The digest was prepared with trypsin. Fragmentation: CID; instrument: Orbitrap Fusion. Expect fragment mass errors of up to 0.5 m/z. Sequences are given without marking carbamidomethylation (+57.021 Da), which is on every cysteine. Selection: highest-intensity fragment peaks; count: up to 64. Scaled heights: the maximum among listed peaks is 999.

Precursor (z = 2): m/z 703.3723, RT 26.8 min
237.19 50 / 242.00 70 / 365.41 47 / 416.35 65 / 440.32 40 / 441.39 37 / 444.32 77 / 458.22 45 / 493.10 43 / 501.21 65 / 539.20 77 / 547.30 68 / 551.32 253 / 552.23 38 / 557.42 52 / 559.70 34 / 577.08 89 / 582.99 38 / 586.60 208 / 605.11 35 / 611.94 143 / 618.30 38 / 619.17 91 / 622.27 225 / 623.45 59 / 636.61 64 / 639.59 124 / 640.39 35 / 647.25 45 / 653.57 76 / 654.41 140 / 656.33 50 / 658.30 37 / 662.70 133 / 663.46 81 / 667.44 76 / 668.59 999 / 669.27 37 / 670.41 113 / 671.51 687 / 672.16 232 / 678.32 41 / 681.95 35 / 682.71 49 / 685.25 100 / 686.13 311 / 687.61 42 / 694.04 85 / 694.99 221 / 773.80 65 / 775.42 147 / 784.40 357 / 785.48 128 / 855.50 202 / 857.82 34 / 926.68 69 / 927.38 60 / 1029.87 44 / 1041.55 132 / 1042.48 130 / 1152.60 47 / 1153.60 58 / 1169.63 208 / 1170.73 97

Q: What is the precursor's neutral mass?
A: 1404.730 Da = 2 × (m/z − 1.00728).

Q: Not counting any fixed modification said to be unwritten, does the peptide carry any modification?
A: None to report.

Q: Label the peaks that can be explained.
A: 784.40 = y8, 855.50 = y9 +A, 1041.55 = y11 +DA, 1169.63 = y12 +Q, 237.19 = b2 +VH, 551.32 = b5 +QDA, 622.27 = b6 +A, 670.41 = y7-NH3, 1152.60 = y12-NH3, 552.23 = b5 isotope, 623.45 = b6 isotope, 785.48 = y8 isotope, 1170.73 = y12 isotope

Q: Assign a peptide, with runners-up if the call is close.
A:
- VHQDAAPEAVAAAR	0.99

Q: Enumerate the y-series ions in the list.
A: y8, y9, y11 and y12.

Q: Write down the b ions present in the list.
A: b2, b5 and b6.